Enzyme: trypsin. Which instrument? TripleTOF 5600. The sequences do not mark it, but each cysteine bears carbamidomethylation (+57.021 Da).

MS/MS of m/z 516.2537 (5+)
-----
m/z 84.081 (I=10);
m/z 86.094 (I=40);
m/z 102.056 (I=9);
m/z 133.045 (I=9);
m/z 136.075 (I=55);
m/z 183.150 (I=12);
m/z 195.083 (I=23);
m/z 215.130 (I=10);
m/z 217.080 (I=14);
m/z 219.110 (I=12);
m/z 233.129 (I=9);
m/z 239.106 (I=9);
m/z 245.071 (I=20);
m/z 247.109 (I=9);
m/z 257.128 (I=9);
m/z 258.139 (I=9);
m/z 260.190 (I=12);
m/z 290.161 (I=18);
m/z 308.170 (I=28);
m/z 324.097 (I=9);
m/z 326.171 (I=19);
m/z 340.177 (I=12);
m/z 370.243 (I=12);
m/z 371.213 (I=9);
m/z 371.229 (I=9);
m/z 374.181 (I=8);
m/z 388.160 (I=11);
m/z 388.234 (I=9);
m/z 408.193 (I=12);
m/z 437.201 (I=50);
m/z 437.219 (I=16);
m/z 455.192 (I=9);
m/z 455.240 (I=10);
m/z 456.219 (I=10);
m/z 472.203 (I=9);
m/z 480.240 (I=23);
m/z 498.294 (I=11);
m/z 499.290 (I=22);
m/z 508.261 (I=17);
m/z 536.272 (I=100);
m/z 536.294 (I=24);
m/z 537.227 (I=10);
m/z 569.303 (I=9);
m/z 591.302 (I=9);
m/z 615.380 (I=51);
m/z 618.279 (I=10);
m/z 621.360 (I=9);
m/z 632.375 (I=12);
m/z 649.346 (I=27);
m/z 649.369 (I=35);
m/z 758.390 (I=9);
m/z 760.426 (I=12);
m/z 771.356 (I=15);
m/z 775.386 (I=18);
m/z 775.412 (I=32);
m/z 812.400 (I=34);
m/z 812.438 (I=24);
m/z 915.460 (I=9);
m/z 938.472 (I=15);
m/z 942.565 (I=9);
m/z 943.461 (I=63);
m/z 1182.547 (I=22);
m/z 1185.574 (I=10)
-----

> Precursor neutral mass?
2576.232 Da, found by subtracting 1.00728 from the m/z and multiplying the difference by 5.

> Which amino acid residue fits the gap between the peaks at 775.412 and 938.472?
The gap comes to 163.060. The residue that fits is tyrosine (Y), residue mass 163.063.

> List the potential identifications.
- HGLEVIYMIEPIDEYCVQQLK [99%]

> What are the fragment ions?
K-NH3 immonium = 84.08 | L/I immonium = 86.09 | E immonium = 102.06 | Y immonium = 136.08 | b4++ = 219.11 | b3-H2O = 290.16 | b3 = 308.17 | int(PID) = 326.17 | y3-H2O = 370.24 | y3-NH3 = 371.23 | int(IYM) = 408.19 | b4 = 437.22 | y4-NH3 = 499.29 | y5 = 615.38 | int(PIDEY) = 618.28 | b6 = 649.37 | y6-NH3 = 758.39 | y6 = 775.41 | b7 = 812.44 | y7 = 938.47 | b8 = 943.46 | y9 = 1182.55 | b10 = 1185.57

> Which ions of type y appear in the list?
y5, y6, y7 and y9.

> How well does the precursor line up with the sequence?
Theoretical m/z 516.2604; mass error -12.9 ppm.

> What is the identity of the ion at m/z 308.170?
That peak, m/z 308.170, is b3: the first 3 residues (HGL), charge 1+.